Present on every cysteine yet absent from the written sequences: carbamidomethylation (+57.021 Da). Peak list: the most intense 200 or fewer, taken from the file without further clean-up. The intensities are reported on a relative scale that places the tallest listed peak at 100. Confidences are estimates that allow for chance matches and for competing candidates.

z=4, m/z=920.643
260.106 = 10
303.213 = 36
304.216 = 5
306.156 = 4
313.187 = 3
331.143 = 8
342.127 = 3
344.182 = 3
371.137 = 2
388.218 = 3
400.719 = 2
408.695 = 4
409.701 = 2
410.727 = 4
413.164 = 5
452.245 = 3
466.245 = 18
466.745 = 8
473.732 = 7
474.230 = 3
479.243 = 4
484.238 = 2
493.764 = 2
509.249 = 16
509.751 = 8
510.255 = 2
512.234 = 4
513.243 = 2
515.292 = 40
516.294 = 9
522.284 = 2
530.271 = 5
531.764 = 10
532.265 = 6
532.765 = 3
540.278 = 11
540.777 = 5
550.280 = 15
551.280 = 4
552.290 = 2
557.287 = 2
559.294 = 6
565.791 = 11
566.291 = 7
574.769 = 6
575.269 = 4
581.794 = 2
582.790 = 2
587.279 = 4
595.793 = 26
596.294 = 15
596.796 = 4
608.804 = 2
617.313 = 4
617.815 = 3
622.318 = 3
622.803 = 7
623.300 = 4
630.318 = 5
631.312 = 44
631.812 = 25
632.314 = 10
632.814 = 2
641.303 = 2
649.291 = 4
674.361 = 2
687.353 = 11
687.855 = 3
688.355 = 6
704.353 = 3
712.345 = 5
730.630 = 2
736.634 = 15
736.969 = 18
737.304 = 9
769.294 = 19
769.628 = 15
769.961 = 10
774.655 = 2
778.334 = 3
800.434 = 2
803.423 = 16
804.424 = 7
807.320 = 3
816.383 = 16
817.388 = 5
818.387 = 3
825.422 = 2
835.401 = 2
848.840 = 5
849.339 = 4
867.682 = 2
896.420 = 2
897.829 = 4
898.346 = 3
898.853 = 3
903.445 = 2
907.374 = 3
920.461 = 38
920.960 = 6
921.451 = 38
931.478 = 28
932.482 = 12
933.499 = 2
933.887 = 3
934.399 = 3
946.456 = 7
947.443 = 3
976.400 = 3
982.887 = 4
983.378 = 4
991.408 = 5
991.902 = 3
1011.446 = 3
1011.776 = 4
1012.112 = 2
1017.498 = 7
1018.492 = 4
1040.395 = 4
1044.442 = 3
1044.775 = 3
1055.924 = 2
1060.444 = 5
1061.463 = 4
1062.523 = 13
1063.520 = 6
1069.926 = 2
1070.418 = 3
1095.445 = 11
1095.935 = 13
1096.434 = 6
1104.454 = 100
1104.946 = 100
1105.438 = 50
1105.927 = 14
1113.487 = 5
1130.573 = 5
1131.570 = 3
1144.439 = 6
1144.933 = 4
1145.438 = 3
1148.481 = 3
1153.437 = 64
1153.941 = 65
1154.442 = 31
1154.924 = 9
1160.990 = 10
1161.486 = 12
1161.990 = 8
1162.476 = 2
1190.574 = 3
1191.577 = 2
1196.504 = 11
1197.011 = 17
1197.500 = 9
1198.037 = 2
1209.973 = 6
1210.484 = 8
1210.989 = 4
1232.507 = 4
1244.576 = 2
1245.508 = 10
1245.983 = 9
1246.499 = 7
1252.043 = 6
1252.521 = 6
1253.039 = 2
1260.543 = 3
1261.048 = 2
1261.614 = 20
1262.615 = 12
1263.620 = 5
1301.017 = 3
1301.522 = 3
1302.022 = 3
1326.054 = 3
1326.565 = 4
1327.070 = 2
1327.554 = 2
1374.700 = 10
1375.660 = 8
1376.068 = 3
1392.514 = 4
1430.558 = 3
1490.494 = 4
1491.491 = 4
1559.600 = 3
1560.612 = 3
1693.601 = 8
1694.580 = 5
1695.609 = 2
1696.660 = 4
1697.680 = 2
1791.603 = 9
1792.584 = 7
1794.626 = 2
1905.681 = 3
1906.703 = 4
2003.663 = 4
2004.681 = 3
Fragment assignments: y(2) +KR at 303.21 | y(4) +PD at 515.29 | y(5) +D at 630.32 | y(7) +GE at 816.38 | y(7)²⁺ at 408.70 | y(9) +ED at 1060.44 | y(11) +GD at 1232.51 | y(15) at 1794.63 | y(15)²⁺ at 897.83 | y(18)²⁺ +DAV at 1040.40 | y(20)²⁺ +PE at 1153.44 | y(20)³⁺ at 769.29 | y(21)²⁺ +I at 1209.97 | y(22)²⁺ +A at 1245.51 | b(4) at 479.24 | b(5) +A at 550.28 | b(7) +PG at 704.35 | b(8) +V at 803.42 | b(9) +Q at 931.48 | b(9)²⁺ at 466.25 | b(10) +M at 1062.52 | b(10)²⁺ at 531.76 | b(11) +Q at 1190.57 | b(11)²⁺ at 595.79 | b(12) +A at 1261.61 | b(12)²⁺ at 631.31 | b(13) +I at 1374.70 | y(13)-H3PO4 at 1430.56 | y(14)-H3PO4 at 1559.60 | y(15)-H3PO4 at 1696.66 | y(15)-H3PO4²⁺ at 848.84 | y(17)-H3PO4²⁺ at 933.89 | y(18)-H3PO4²⁺ at 991.41 | y(19)-H3PO4²⁺ at 1055.92 | y(20)-H3PO4²⁺ at 1104.45 | y(20)-H2O²⁺ at 1144.44 | y(21)-H3PO4²⁺ at 1160.99 | y(22)-H3PO4²⁺ at 1196.50 | y(23)-H3PO4²⁺ at 1260.54 | y(23)-NH3²⁺ at 1301.02 | y(24)-H3PO4²⁺ at 1326.05 | b(11)-NH3²⁺ at 587.28 | b(12)-NH3²⁺ at 622.80 | a(5) at 522.28 | QM internal at 260.11 | PHA internal at 306.16 | QAI internal at 313.19 | MQA internal at 331.14 | PED internal at 342.13 | PEDA internal at 413.16 | PEDAV internal at 512.23 | PHAPGV internal at 559.29 | PGVQMQ internal at 641.30 | PEDAVH internal at 649.29 | y(2) M+1 at 304.22 | b(9)²⁺ M+1 at 466.75 | y(4) M+1 at 516.29 | b(10)²⁺ M+1 at 532.27 | b(10)²⁺ M+2 at 532.77 | b(5) M+1 at 551.28 | b(11)²⁺ M+1 at 596.29 | b(11)²⁺ M+2 at 596.80 | b(12)-NH3²⁺ M+1 at 623.30 | b(12)²⁺ M+1 at 631.81 | b(12)²⁺ M+2 at 632.31 | b(12)²⁺ M+3 at 632.81 | y(20)³⁺ M+1 at 769.63 | y(20)³⁺ M+2 at 769.96 | b(8) M+1 at 804.42 | y(7) M+1 at 817.39 | y(7) M+2 at 818.39 | y(15)-H3PO4²⁺ M+1 at 849.34 | b(9) M+1 at 932.48 | y(18)-H3PO4²⁺ M+1 at 991.90 | b(10) M+1 at 1063.52 | y(20)-H2O²⁺ M+1 at 1144.93 | y(20)-H2O²⁺ M+2 at 1145.44 | y(20)²⁺ M+1 at 1153.94 | y(20)²⁺ M+2 at 1154.44 | y(21)-H3PO4²⁺ M+1 at 1161.49 | y(21)-H3PO4²⁺ M+2 at 1161.99 | b(11) M+1 at 1191.58 | y(22)-H3PO4²⁺ M+1 at 1197.01 | y(21)²⁺ M+1 at 1210.48 | y(21)²⁺ M+2 at 1210.99 | y(23)-H3PO4²⁺ M+1 at 1261.05 | b(12) M+1 at 1262.62 | b(12) M+2 at 1263.62 | y(23)-NH3²⁺ M+1 at 1301.52 | y(23)-NH3²⁺ M+2 at 1302.02 | y(24)-H3PO4²⁺ M+1 at 1326.57 | y(24)-H3PO4²⁺ M+2 at 1327.07 | y(14)-H3PO4 M+1 at 1560.61
Putative peptide: MLPHAPGVQMQAIPEDAVHEES[Phospho]GDEDGEDPDKR (good)
Monoisotopic mass: 3678.5604 Da
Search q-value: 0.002

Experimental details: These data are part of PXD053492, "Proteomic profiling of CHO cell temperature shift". Source organism: Cricetulus griseus. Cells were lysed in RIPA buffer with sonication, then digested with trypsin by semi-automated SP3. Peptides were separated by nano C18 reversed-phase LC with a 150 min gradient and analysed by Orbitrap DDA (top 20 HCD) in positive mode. Experimental condition: strain: CHO-K1 (monoclonal antibody producing); material: cells; medium: SFM-II; treatment: 37 °C (no shift). Cleavage enzyme: trypsin. Acquisition: HCD on Orbitrap Eclipse.